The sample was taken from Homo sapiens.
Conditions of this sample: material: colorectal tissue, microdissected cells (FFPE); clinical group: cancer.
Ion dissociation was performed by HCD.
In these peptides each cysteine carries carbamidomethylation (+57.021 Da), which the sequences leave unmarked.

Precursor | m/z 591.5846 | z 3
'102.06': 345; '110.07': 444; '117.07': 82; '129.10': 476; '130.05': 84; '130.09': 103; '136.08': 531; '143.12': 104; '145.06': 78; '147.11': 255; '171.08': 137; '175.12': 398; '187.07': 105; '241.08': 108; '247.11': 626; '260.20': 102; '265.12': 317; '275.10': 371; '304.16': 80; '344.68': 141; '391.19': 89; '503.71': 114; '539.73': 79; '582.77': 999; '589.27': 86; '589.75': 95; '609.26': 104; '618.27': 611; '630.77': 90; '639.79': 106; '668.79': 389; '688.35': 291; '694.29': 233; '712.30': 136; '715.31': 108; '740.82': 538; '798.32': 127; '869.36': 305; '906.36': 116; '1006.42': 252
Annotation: 175.12 y(1); 304.16 y(2); 798.32 y(6); 869.36 y(7); 1006.42 y(8); 503.71 y(8)²⁺; 589.75 y(10)²⁺; 618.27 y(11)²⁺; 668.79 y(12)²⁺; 712.30 y(13)²⁺; 740.82 y(14)²⁺; 609.26 y(11)-H2O²⁺; 275.10 b(2)-H2O; 102.06 a(1); 265.12 a(2); 117.07 GS-CO internal; 145.06 GS internal; 187.07 AD internal; 110.07 imm. H; 136.08 imm. Y
Candidates, best first:
1. EYGSTGTAHADSEYER (99%)
Mods: none
Calculated mass: 1771.7285 Da
Precursor mass error: +1.9 ppm
Intensity explained: 56%
Bonds covered: 10 of 15
Protein: Integrator complex subunit 7 (INTS7, Q9NVH2)
Protein positions: 731-746
Organism: Homo sapiens
Neutral mass: 1771.732 Da